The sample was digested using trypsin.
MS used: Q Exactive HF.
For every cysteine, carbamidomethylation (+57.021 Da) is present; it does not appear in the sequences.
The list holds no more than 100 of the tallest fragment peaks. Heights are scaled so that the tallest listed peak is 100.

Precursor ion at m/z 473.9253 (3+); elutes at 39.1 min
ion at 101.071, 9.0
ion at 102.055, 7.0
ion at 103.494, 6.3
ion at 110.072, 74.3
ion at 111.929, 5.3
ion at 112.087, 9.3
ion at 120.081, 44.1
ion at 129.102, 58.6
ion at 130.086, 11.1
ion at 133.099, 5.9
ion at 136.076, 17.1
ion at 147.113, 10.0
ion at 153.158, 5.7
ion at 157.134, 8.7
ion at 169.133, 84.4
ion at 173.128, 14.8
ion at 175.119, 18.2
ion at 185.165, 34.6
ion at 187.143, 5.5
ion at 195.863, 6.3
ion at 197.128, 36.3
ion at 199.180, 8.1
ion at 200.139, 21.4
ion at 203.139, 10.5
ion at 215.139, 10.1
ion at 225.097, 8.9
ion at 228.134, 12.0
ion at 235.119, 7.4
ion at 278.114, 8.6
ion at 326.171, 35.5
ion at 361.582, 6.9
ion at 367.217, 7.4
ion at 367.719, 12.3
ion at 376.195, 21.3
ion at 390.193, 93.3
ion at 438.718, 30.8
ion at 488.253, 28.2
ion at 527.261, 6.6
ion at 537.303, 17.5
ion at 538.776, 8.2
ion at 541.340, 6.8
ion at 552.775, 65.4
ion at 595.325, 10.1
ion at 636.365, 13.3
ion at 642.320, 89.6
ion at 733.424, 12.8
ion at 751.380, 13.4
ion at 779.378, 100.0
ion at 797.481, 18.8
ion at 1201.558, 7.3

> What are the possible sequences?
{"RLEAGDHPVELLA": "very strong, 99%"}

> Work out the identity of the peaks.
b7 = 779.378, b7 2+ = 390.193, b6 = 642.320, internal PV-CO = 169.133, imm. H = 110.072, b10 2+ = 552.775, internal PV = 197.128, internal PVE = 326.171, b8 2+ = 438.718, b9 2+ = 488.253, a7 = 751.380, y2 = 203.139, imm. R-NH3 = 112.087, internal HP = 235.119, imm. E = 102.055

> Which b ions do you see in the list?
b6, b7, b8, b9 and b10.

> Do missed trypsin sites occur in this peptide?
1 found, after R1.